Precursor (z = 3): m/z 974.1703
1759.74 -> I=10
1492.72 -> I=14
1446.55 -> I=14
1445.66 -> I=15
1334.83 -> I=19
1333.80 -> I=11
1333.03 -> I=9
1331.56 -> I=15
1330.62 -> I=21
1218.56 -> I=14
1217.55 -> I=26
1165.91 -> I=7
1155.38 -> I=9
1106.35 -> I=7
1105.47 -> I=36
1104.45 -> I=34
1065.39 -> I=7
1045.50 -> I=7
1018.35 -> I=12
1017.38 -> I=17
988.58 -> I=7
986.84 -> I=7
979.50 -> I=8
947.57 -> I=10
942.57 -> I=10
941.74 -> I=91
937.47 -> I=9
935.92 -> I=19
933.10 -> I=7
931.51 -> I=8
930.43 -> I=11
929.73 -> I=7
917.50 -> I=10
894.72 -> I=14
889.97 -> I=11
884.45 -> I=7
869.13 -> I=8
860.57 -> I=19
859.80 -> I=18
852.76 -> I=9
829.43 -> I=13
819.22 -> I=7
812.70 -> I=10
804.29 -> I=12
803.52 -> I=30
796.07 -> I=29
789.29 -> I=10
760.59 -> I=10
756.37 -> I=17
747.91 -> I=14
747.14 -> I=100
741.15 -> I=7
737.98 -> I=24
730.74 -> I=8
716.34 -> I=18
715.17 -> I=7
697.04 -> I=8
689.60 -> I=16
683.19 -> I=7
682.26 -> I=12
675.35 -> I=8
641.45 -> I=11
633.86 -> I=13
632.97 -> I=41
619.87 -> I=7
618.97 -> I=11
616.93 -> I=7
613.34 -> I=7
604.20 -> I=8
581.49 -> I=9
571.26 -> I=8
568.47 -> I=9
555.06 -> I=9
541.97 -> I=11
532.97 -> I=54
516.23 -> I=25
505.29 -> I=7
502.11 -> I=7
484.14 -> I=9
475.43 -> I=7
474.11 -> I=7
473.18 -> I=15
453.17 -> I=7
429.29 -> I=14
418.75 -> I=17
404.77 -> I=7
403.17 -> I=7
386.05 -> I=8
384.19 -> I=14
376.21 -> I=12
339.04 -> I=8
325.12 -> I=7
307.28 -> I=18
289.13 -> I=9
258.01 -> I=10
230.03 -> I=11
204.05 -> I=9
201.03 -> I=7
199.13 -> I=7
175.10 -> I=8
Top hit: [TMT6plex]-GGLRPGS[Phospho]LDAEIDLLSSTLAELNGGR
Confidence: firm
Formula: C118[13C]4H208N34[15N]O45P | Calculated mass: 2919.4906 Da | Cleavages seen: 15 of 25 | Source protein: Thyroid receptor-interacting protein 6 (TRIP6, Q15654) | Location: 86-111 | Organism: Homo sapiens | Measured neutral mass: 2919.489 Da | Stretches of unproven order: G1-R4, P5-G6, S7-L8, D9-I12, A20-E21
Ions assigned:
  175.10 y1
  289.13 y3
  307.28 b4++
  384.19 b6++
  386.05 y4-NH3
  403.17 y4
  418.75 b7-H3PO4++
  429.29 a3
  475.43 b8-H3PO4++
  516.23 y5
  532.97 b9-H3PO4++
  568.47 b10-H3PO4++
  613.34 b4
  632.97 b11-H3PO4++
  716.34 y7
  747.14 b13-H3PO4++
  796.07 b13++
  803.52 b14-H3PO4++
  829.43 y8
  852.76 b14++
  859.80 b15-H3PO4++ or y24+++
  930.43 y9
  937.47 y18++
  941.74 precursor-H3PO4+++
  986.84 b17-H2O++
  1017.38 y10
  1018.35 y10 13C
  1104.45 y11
  1217.55 y12
  1218.56 y12 13C
  1330.62 y13
  1331.56 y13 13C
  1445.66 y14
  1446.55 y14 13C
  1492.72 b13-H3PO4

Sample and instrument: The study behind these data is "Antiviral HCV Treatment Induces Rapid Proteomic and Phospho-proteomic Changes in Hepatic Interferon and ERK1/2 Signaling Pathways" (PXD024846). The material is from Homo sapiens. Sample details: material: liver biopsy; clinical group: chronic hepatitis C virus infection; treatment: before and after direct-acting antiviral therapy mixed in TMT plex. Instrument: Orbitrap Fusion. Fragment m/z values are accurate only to about 0.5.